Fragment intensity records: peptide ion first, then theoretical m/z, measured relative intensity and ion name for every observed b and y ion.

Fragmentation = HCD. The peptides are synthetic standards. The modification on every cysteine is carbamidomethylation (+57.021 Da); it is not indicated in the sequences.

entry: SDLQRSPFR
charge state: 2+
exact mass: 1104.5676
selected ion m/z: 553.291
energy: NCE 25
175.119=11.5 "y1"
203.066=1.6 "b2"
316.150=1.1 "b3"
331.690=0.4 "y5++"
395.720=1.0 "y6++"
419.240=2.9 "y3"
444.209=1.1 "b4"
452.262=100.0 "y7++"
466.235=0.5 "b8++"
506.272=5.3 "y4"
509.775=0.6 "y8++"
600.310=3.0 "b5"
687.342=2.7 "b6"
931.463=7.3 "b8"

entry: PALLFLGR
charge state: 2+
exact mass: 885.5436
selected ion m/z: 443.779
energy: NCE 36
169.097=100.0 "b2"
175.119=23.1 "y1"
232.140=10.1 "y2"
282.181=34.1 "b3"
345.224=14.9 "y3"
395.265=3.0 "b4"
492.293=61.0 "y4"
605.377=67.3 "y5"
718.461=79.0 "y6"
789.498=82.3 "y7"

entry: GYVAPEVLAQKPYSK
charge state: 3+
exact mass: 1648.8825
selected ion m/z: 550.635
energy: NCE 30
147.113=8.2 "y1"
199.108=5.9 "y3++"
221.092=40.7 "b2"
234.145=4.7 "y2"
320.160=25.4 "b3"
391.198=3.7 "b4"
397.208=7.7 "y3"
488.250=0.9 "b5"
494.261=16.7 "y4"
517.306=7.1 "y9++"
581.827=4.1 "y10++"
622.356=7.5 "y5"
630.353=100.0 "y11++"
665.872=45.8 "y12++"
715.406=20.3 "y13++"
750.414=6.9 "y6"
821.452=17.8 "y7"
934.536=16.2 "y8"
1033.604=8.2 "y9"
1162.647=3.4 "y10"
1259.699=2.1 "y11"

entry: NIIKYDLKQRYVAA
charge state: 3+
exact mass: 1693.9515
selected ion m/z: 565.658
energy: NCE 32
161.092=23.2 "y2"
228.134=54.3 "b2"
260.160=1.3 "y3"
341.218=14.5 "b3"
418.243=15.9 "y7++"
474.785=50.6 "y8++"
532.298=4.4 "y9++"
579.325=12.0 "y5"
613.830=25.2 "y10++"
632.377=3.5 "b5"
636.875=3.2 "b10++"
677.878=57.1 "y11++"
707.383=52.2 "y6"
718.406=7.0 "b11++"
734.420=100.0 "y12++"
747.404=30.8 "b6"
767.941=10.7 "b12++"
790.962=5.2 "y13++"
803.459=6.4 "b13++"
835.478=13.2 "y7"
860.488=2.9 "b7"
948.562=6.7 "y8"
1063.589=10.2 "y9"
1226.653=15.1 "y10"

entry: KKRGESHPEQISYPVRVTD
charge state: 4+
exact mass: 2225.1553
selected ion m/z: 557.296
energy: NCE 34
129.102=13.1 "b2++"
134.045=7.8 "y1"
235.092=3.2 "y2"
257.197=0.4 "b2"
334.161=0.3 "y3"
343.695=72.9 "y6++"
343.701=72.9 "b6++"
350.521=3.8 "b9+++"
393.207=25.9 "b10+++"
412.230=21.4 "b7++"
413.298=0.5 "b3"
425.227=4.0 "y7++"
430.902=1.1 "b11+++"
459.913=13.5 "b12+++"
460.757=4.1 "b8++"
490.262=11.8 "y4"
514.263=0.9 "y13+++"
514.267=0.9 "b13+++"
525.278=30.7 "b9++"
525.285=30.7 "y9++"
589.307=74.2 "b10++"
589.314=74.2 "y10++"
599.362=1.5 "b5"
631.674=2.3 "b16+++"
645.849=22.1 "b11++"
664.697=0.3 "b17+++"
686.383=100.0 "y6"
686.394=100.0 "b6"
689.365=30.4 "b12++"
698.380=1.3 "b18+++"
700.027=5.1 "y18+++"
770.891=6.9 "y13++"
770.897=6.9 "b13++"
823.453=12.2 "b7"
849.446=9.0 "y7"
936.479=4.7 "y8"
1049.549=1.5 "b9"
1049.563=1.5 "y9"

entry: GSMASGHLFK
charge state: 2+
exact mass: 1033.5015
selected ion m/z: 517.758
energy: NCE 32
145.061=22.0 "b2"
147.113=49.1 "y1"
276.101=13.5 "b3"
294.181=22.4 "y2"
344.692=5.5 "y6++"
347.138=6.7 "b4"
380.211=14.0 "y7++"
407.265=9.6 "y3"
445.731=32.7 "y8++"
489.247=14.9 "y9++"
544.324=4.7 "y4"
601.346=29.5 "y5"
688.378=87.8 "y6"
759.415=100.0 "y7"
888.403=11.1 "b9"
890.455=29.6 "y8"

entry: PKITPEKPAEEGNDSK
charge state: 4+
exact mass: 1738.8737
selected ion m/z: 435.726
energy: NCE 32
147.113=38.9 "y1"
220.647=6.7 "b4++"
226.155=34.2 "b2"
232.111=4.1 "y4++"
234.145=92.3 "y2"
260.622=4.5 "y5++"
321.527=3.3 "b9+++"
333.695=5.4 "b6++"
339.239=21.4 "b3"
349.172=24.5 "y3"
364.541=11.5 "b10+++"
397.742=5.5 "b7++"
407.556=5.8 "b11+++"
434.205=12.0 "y12+++"
440.287=44.0 "b4"
463.215=27.0 "y4"
473.709=6.1 "y9++"
481.787=10.3 "b9++"
520.236=100.0 "y5"
537.757=13.4 "y10++"
546.308=31.6 "b10++"
639.340=5.0 "b12++"
649.279=39.6 "y6"
650.804=13.9 "y12++"
778.321=5.4 "y7"
946.411=20.3 "y9"

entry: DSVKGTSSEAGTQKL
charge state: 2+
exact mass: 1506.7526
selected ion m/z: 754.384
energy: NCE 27
203.066=8.9 "b2"
260.197=42.6 "y2"
302.135=7.7 "b3"
388.255=9.0 "y3"
430.230=8.1 "b4"
446.206=1.6 "b9++"
481.725=3.1 "b10++"
487.251=12.7 "b5"
489.303=6.8 "y4"
510.236=2.7 "b11++"
546.325=19.5 "y5"
560.759=2.7 "b12++"
588.299=14.9 "b6"
603.820=88.5 "y12++"
617.362=21.5 "y6"
624.789=2.7 "b13++"
653.354=26.6 "y13++"
675.331=6.2 "b7"
688.836=16.4 "b14++"
696.870=50.5 "y14++"
762.363=3.6 "b8"
833.436=13.5 "y8"
891.405=15.6 "b9"
920.468=21.4 "y9"
962.443=15.9 "b10"
1019.464=7.3 "b11"
1021.516=17.6 "y10"
1078.537=100.0 "y11"
1120.512=11.4 "b12"
1206.632=21.5 "y12"
1248.570=24.6 "b13"

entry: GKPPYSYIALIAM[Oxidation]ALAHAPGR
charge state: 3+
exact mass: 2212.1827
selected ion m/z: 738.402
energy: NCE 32
175.119=34.6 "y1"
186.124=42.8 "b2"
269.148=13.1 "y5++"
283.176=25.6 "b3"
304.667=19.9 "y6++"
329.193=54.5 "y3"
400.230=54.2 "y4"
505.764=8.9 "y10++"
537.289=60.6 "y5"
545.800=12.5 "b10++"
562.306=9.3 "y11++"
608.326=65.5 "y6"
710.908=14.6 "y14++"
792.440=44.5 "y15++"
792.448=44.5 "y8"
835.956=20.5 "y16++"
906.472=18.9 "b8"
917.488=20.1 "y17++"
939.483=21.3 "y9"
966.014=69.7 "y18++"
1010.520=23.9 "y10"
1014.540=100.0 "y19++"
1090.593=18.7 "b10"
1123.604=14.9 "y11"

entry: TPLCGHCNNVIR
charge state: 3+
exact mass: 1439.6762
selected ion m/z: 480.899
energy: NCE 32
175.119=28.4 "y1"
199.108=12.8 "b2"
288.203=13.3 "y2"
312.192=2.2 "b3"
388.198=3.3 "y6++"
456.727=33.7 "y7++"
485.238=21.9 "y8++"
501.314=14.6 "y4"
527.713=1.8 "b9++"
565.253=100.0 "y9++"
615.357=23.9 "y5"
621.795=76.1 "y10++"
666.303=1.8 "b6"
670.322=31.3 "y11++"
775.388=45.0 "y6"
912.447=8.0 "y7"
969.468=19.8 "y8"
1129.499=5.9 "y9"